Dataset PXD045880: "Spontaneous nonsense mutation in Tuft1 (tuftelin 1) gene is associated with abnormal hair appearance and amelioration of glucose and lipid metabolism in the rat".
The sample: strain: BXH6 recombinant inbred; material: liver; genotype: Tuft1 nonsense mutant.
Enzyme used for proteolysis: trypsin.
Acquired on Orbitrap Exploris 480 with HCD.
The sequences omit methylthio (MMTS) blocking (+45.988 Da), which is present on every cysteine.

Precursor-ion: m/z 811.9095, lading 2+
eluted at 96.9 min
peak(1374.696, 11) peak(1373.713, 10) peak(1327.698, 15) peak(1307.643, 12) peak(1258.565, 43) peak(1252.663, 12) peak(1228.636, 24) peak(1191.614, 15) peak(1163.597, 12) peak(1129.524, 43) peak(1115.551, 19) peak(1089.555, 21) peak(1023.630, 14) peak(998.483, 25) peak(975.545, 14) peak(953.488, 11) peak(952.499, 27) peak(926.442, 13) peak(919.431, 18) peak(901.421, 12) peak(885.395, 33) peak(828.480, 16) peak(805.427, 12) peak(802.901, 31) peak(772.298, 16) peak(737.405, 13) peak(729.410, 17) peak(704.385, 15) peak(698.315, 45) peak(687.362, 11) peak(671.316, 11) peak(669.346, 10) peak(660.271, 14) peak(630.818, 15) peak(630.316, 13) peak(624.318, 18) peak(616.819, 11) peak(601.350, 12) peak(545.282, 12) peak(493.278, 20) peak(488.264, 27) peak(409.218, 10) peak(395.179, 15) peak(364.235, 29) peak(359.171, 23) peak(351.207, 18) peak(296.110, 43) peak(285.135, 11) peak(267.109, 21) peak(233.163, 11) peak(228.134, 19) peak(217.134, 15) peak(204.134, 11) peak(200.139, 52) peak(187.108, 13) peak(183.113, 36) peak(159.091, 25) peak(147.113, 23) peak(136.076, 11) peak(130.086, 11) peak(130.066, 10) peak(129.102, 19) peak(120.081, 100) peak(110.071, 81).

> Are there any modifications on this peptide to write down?
None.

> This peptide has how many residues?
It has 14 residues.

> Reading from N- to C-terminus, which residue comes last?
Lysine, written K.

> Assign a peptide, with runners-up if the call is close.
#1 EGVTFHFTPVLVCK (very strong, 99%)

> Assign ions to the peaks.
{"110.071": "immonium H", "120.081": "immonium F", "129.102": "y1-H2O", "130.086": "y1-NH3", "147.113": "y1", "296.110": "y2", "395.179": "y3", "545.282": "y9^2", "669.346": "y11^2", "671.316": "b6", "687.362": "y6-NH3", "704.385": "y6", "802.901": "precursor-H2O^2", "805.427": "y7", "901.421": "b8-H2O", "919.431": "b8", "952.499": "y8", "998.483": "b9-H2O", "1089.555": "y9", "1115.551": "b10", "1228.636": "b11", "1327.698": "b12"}
Probable co-eluting peptide: LLHEMILVCDAYR (2+), giving b3 364.235, y3 409.218, b4 493.278, b5 624.318, b6 737.405, y7 885.395, y9 1129.524, y10 1258.565